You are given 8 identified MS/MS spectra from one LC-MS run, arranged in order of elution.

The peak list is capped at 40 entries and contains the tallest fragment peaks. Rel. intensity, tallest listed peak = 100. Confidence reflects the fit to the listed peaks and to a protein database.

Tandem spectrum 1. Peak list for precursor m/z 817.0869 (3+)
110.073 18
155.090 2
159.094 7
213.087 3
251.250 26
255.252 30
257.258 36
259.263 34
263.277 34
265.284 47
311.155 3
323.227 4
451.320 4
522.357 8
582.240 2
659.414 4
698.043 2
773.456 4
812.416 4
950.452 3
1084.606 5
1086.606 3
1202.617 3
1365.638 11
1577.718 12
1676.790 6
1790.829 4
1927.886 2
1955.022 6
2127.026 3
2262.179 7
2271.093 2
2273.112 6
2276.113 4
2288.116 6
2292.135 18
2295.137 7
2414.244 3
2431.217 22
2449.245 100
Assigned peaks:
451.32	y1
522.36	y2
659.41	y3
773.46	y4
1084.61	y7
1365.64	b9
1577.72	b11
1676.79	b12
1790.83	b13
1927.89	b14
2449.25	parent
110.07	immonium H
159.09	immonium W
Suggested sequence: [TMTpro]-WGNHSSTQYPDVNHAK[TMTpro] (prob. 90%)
Formula: C96[13C]14H163N27[15N]4O32; Backbone bonds with an ion: 6 of 15; Taxon: Cricetulus griseus; Peptide ends: one end was not made by the enzyme

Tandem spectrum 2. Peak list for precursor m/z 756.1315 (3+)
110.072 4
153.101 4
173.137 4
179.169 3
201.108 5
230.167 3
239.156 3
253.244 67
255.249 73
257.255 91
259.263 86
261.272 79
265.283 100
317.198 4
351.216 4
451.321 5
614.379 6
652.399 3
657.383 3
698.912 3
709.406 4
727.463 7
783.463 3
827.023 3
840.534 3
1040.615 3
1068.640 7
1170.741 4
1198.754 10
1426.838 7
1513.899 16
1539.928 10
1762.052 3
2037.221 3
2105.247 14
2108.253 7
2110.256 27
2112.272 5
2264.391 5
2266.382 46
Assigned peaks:
451.32	y1
614.38	y2
727.46	y3
1068.64	y6
1762.05	y10
652.40	b3
1198.75	b6
1426.84	b8
1539.93	b9
2266.38	parent
Suggested sequence: [TMTpro]-SLFGGK[TMTpro]PMIIYK[TMTpro] (prob. 90%)
Formula: C89[13C]21H179N17[15N]6O24S; Backbone bonds with an ion: 7 of 11; Peptide ends: one end was not made by the enzyme

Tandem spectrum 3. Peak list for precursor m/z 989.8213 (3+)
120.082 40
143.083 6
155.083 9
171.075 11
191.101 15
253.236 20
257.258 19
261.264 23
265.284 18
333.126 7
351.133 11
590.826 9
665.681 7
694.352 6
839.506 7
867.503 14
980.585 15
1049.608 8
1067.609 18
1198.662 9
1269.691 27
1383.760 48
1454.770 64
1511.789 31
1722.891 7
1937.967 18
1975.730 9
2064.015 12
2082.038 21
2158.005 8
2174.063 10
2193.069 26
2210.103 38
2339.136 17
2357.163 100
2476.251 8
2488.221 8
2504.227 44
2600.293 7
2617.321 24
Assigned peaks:
191.10	y2
351.13	y3
867.50	b6
980.59	b7
1067.61	b8
1198.66	b9
1269.69	b10
1383.76	b11
1454.77	b12
1511.79	b13
1722.89	b15
1937.97	b17
2082.04	b19
2210.10	b20
2357.16	b21
2504.23	b22
2617.32	b23
333.13	y3-H2O
1049.61	b8-H2O
590.83	b9-H2O 2+
2064.02	b19-H2O
2193.07	b20-NH3
2339.14	b21-H2O
2600.29	b23-NH3
839.51	a6
2476.25	a22
155.08	int. GP
120.08	immonium F
Suggested sequence: [TMTpro]-HTGPGILSMANAGPNTNGSQFFIC[Carbamidomethyl]TA (prob. 99%)
Formula: C122[13C]7H200N34[15N]2O40S2; Backbone bonds with an ion: 16 of 25; Peptide ends: one end was not made by the enzyme

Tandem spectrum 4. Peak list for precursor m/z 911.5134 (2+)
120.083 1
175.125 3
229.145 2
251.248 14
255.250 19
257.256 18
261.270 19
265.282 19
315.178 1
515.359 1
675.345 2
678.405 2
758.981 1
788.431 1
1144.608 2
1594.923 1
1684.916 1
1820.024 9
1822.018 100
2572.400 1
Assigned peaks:
675.35	y6
788.43	y7
1144.61	y11
515.36	b2
678.41	b3
120.08	immonium F
Suggested sequence: [TMTpro]-PLYGLGELPQGFAR (prob. 90%)
Formula: C79[13C]7H133N19[15N]2O22; Backbone bonds with an ion: 4 of 13; Peptide ends: one end was not made by the enzyme

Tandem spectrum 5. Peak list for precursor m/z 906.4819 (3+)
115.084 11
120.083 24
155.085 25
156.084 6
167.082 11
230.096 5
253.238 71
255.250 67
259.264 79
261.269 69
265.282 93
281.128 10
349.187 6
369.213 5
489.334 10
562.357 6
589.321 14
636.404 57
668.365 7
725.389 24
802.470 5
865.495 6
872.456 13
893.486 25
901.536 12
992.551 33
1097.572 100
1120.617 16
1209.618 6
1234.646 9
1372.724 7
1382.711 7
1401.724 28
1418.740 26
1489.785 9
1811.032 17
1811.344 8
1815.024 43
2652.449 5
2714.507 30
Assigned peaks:
668.37	y3
725.39	y4
872.46	y5
1097.57	y8
489.33	b2
636.40	b3
893.49	b5
992.55	b6
1120.62	b7
1234.65	b9
1418.74	b11-H2O
1489.79	b12-H2O
865.50	a5
120.08	immonium F
Suggested sequence: [TMTpro]-ALFPC[Carbamidomethyl]VQGGTTAIPGAFGC[Carbamidomethyl]GK[TMTpro] (prob. 99%)
Formula: C109[13C]14H195N27[15N]4O33S2; Backbone bonds with an ion: 10 of 20; Taxon: Cricetulus griseus; Peptide ends: one end was not made by the enzyme

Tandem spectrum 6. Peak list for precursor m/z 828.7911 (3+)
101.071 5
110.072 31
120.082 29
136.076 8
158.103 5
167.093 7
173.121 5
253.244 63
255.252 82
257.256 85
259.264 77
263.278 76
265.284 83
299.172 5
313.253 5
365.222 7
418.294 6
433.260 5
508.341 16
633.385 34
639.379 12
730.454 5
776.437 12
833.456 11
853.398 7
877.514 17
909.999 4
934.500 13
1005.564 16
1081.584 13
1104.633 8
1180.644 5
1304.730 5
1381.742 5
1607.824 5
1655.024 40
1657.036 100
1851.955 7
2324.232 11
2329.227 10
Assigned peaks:
508.34	y2
639.38	y3
776.44	y4
833.46	y5
934.50	y6
1081.58	y7
1180.64	y8
1607.82	y12
1851.96	y14
418.29	b1
633.39	b3
730.45	b4
877.51	b5
1005.56	b6
1104.63	b7
1304.73	b9
299.17	int. QVA
101.07	immonium Q
110.07	immonium H
120.08	immonium F
Suggested sequence: [TMTpro]-LSQPFQVAEVFTGHMGK[TMTpro] (prob. 99%)
Formula: C101[13C]14H180N24[15N]4O30S; Backbone bonds with an ion: 13 of 16; Peptide ends: one end was not made by the enzyme

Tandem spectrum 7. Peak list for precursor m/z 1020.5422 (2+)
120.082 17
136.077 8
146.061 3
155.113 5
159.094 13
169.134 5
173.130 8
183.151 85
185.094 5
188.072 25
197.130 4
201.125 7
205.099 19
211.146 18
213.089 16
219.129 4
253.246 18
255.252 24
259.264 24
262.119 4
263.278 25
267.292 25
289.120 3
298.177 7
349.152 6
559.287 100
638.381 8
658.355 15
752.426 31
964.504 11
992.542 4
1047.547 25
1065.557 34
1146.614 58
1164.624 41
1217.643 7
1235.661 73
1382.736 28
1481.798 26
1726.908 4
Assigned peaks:
205.10	y1
262.12	y2
349.15	y3
559.29	y5
658.36	y6
638.38	b3
752.43	b4
964.50	b6
1065.56	b7
1164.62	b8
1235.66	b9
1382.74	b10
1481.80	b11
1047.55	b7-H2O
1146.61	b8-H2O
1217.64	b9-H2O
169.13	int. VP-CO
173.13	int. TV-CO
183.15	int. PI-CO
185.09	int. PD-CO
197.13	int. VP
201.13	int. TV
211.15	int. PI
213.09	int. PD
298.18	int. PIS
120.08	immonium F
136.08	immonium Y
159.09	immonium W
Suggested sequence: [TMTpro]-IGYNPDTVAFVPISGW (prob. 99%)
Formula: C91[13C]7H143N19[15N]2O26; Backbone bonds with an ion: 11 of 15; Peptide ends: one end was not made by the enzyme

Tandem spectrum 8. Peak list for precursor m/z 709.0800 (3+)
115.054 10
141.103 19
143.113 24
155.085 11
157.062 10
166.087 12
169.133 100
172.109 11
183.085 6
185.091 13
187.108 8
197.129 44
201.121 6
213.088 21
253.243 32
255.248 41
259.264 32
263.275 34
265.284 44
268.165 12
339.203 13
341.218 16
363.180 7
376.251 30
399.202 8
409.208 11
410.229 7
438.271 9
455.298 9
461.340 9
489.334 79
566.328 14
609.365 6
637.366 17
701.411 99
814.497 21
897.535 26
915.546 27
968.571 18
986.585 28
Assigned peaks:
376.25	b1
489.33	b2
701.41	b4
814.50	b5
915.55	b6
986.59	b7
897.54	b6-H2O
968.57	b7-H2O
461.34	a2
268.17	int. APV
339.20	int. APVA
341.22	int. VAAV
438.27	int. PVAAV
566.33	int. PVAAVQ
Suggested sequence: [TMTpro]-AIPDLTAPVAAVQAAVSNL (prob. 90%)
Formula: C89[13C]7H162N22[15N]2O29; Backbone bonds with an ion: 6 of 18; Peptide ends: one end was not made by the enzyme

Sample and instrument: The sample was taken from Cricetulus griseus. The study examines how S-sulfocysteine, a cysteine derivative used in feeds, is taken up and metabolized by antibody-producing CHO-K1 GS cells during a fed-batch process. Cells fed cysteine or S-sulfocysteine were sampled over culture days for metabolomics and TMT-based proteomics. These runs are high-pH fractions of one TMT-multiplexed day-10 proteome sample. Sample details: run type: fraction series; strain: CHO-K1 GS; material: cells; extract: tryptic peptides, high pH reversed-phase fraction; fraction: fraction 4. Protein cleavage by trypsin. Mass spectrometer used: timsTOF Pro.